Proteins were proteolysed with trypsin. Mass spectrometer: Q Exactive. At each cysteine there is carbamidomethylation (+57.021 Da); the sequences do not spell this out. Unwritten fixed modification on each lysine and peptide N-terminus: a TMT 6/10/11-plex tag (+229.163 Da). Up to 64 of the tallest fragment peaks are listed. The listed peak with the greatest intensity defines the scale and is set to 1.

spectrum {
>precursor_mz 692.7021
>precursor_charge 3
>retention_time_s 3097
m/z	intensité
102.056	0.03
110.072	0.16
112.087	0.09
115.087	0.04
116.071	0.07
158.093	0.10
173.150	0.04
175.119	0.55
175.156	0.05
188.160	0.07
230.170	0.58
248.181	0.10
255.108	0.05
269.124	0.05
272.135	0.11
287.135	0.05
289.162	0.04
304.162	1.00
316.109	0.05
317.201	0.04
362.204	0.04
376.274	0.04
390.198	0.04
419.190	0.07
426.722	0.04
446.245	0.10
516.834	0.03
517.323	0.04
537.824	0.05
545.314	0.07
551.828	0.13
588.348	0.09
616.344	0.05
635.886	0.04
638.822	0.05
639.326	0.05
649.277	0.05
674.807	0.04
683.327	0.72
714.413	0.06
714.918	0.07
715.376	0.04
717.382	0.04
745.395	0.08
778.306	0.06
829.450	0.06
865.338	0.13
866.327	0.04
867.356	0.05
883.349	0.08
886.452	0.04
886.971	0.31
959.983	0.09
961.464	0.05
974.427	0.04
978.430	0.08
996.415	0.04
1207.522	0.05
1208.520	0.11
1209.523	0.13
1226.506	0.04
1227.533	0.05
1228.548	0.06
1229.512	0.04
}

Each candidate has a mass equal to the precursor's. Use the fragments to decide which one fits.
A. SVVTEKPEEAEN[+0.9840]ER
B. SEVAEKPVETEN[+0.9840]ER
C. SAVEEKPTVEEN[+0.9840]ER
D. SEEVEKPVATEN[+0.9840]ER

Option: B; peptide: SEVAEKPVETEN[+0.9840]ER. b and y ions matched in the spectrum: 6 for A, 15 for B, 10 for C and 9 for D.

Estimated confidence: 0.99
Peak assignments:
m/z 102.056: imm(E)
m/z 112.087: imm(R-NH3)
m/z 158.093: y1-NH3
m/z 175.119: y1
m/z 230.170: cleaved tag
m/z 287.135: y2-NH3
m/z 304.162: y2
m/z 317.201: b1
m/z 419.190: y3
m/z 446.245: b2
m/z 517.323: a3
m/z 545.314: b3
m/z 551.828: b6 2+
m/z 616.344: b4
m/z 649.277: y5
m/z 714.413: b9 2+
m/z 714.918: b9 2+ iso1
m/z 745.395: b5
m/z 778.306: y6
m/z 829.450: b11 2+
m/z 886.971: b12 2+
m/z 974.427: y8